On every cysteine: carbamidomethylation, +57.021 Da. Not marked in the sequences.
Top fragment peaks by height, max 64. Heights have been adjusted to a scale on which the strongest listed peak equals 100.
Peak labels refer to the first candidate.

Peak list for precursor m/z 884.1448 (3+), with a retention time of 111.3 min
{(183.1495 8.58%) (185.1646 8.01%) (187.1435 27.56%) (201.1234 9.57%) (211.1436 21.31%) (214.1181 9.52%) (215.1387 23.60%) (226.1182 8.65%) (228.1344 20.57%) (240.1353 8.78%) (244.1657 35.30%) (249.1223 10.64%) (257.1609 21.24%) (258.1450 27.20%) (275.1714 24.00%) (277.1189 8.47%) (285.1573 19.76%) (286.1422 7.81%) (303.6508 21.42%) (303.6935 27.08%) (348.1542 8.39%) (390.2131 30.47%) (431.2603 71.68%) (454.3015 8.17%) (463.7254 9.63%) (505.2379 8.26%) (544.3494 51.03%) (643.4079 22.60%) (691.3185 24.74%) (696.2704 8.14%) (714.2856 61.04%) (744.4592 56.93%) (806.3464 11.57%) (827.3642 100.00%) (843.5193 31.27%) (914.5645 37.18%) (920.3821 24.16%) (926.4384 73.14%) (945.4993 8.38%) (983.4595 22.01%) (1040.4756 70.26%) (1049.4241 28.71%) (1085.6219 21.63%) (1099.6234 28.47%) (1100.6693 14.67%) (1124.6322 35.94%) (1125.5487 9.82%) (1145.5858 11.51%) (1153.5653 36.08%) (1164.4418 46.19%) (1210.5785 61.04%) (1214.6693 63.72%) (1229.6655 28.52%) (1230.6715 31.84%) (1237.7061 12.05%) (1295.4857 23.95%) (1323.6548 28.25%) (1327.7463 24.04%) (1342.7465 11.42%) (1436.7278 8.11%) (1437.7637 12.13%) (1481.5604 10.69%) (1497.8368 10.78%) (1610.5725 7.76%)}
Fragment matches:
int. VT	201.1234
int. VGG	214.1181
int. VQ	228.1344
y2-H2O	257.1609
y2-NH3	258.1450
y2	275.1714
int. GVQ	285.1573
y4	431.2603
b9++	463.7254
y5	544.3494
y6	643.4079
b7-H2O	696.2704
b7	714.2856
y7	744.4592
b8	827.3642
y8	843.5193
y9	914.5645
b9	926.4384
b10	983.4595
b11	1040.4756
b12	1153.5653
b13	1210.5785
y12	1214.6693
b14	1323.6548
y13	1327.7463
b15	1436.7278
y15	1497.8368
Rank 1: HFADDGAIVGGIGLLDGQAVTVIGVQK, 99%
Elemental formula: C118H192N32O37
Calculated monoisotopic mass: 2649.4126 Da
Share of listed intensity explained: 59%
Source protein: Acetyl-coenzyme A carboxylase carboxyl transferase subunit alpha (accA, A0AAX1K2C5)
Location: 38-64
Measured neutral mass: 2649.413 Da
Order taken from the database: H1-A7, D16-Q18, G24-V25, Q26-K27

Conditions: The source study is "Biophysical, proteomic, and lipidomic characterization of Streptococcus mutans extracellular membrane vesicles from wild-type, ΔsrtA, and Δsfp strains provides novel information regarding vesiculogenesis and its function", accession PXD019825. The material is from Streptococcus mutans serotype C. Conditions of this sample: material: cytoplasmic membrane; medium: Terleckyj defined medium; genotype: wild type. The protein sample was treated with trypsin for digestion. These spectra were measured on Q Exactive HF.